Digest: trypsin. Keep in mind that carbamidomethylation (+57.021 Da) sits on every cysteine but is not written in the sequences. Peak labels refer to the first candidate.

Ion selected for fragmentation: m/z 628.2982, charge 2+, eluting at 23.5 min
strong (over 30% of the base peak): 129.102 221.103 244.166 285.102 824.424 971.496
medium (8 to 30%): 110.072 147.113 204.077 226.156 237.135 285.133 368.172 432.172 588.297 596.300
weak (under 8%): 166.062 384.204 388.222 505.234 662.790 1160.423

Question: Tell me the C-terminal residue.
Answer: Lysine, i.e. K.

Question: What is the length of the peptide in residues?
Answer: Number of residues: 11.

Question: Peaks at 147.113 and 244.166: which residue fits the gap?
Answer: Gap 97.053: proline (P), residue mass 97.053.

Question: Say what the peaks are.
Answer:
mz,ion
147.113,y1 +K
244.166,y2 +P
388.222,y4 +GS
588.297,y6 +AE
824.424,y8 +HV
971.496,y9 +F
285.102,b2 +M[Oxidation]H
432.172,b3 +F
129.102,y1-H2O
226.156,y2-H2O
221.103,b2-CH4SO
368.172,b3-CH4SO
505.234,b4-CH4SO
596.300,precursor-CH4SO^2
237.135,int. HV
285.133,int. HF
384.204,int. FHV
110.072,Imm-H

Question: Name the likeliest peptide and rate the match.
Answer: M[Oxidation]HFHVAEGSPK
Match probability: 0.99

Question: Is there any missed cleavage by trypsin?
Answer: Count: 0.